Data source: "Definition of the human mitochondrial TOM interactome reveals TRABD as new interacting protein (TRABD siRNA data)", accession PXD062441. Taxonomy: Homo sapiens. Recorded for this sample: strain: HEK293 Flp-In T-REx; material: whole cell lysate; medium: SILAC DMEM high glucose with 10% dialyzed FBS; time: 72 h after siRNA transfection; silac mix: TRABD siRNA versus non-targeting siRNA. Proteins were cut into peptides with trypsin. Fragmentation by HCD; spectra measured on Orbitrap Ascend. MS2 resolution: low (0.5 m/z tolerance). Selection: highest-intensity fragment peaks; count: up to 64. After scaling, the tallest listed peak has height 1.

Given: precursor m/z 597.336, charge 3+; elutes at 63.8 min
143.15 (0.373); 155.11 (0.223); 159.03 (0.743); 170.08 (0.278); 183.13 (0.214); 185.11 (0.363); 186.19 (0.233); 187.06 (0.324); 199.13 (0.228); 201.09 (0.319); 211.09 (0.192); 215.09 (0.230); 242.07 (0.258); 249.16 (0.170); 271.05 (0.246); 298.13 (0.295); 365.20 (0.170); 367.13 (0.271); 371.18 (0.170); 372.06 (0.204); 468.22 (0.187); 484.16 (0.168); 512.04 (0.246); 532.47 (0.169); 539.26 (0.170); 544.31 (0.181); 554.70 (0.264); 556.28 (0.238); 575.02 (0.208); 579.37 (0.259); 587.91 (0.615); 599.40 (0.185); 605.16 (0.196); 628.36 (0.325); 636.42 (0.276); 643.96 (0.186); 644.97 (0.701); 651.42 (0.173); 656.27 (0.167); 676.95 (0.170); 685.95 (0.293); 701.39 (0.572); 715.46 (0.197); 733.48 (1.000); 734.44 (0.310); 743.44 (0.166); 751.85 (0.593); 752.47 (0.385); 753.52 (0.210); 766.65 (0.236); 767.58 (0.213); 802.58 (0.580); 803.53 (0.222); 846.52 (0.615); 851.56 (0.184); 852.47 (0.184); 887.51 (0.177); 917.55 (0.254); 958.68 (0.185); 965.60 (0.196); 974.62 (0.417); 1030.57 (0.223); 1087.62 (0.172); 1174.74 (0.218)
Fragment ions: {"y1 +R[+10.0083]": 185.11, "y2 +L": 298.13, "y4 +LQ": 539.26, "y6 +HG": 733.48, "y7 +L": 846.52, "y8 +Q": 974.62, "y9 +L": 1087.62, "y9^2": 544.31, "y10 +S": 1174.74, "y10^2": 587.91, "y11^2 +N": 644.97, "y12^2 +L": 701.39, "y12^3": 468.22, "y13^2 +T": 751.85, "y14^2 +T": 802.58, "y6-18": 715.46, "b3-18": 371.18, "imm. W": 159.03, "y6 M+1": 734.44}
ID: WTTLNSLQLHGLQLR[+10.0083]
Match probability: 99%
Modified residues: a heavy SILAC label on R15 | Formula: C74[13C]6H130N20[15N]4O22 | Explained intensity: 44% | Backbone bonds with an ion: 12 of 14 | Protein: RNA cytosine C(5)-methyltransferase NSUN2 (NSUN2, Q08J23) | Species: Homo sapiens | Observed mass: 1788.986 Da | Stretches of unproven order: H10-G11, L12-Q13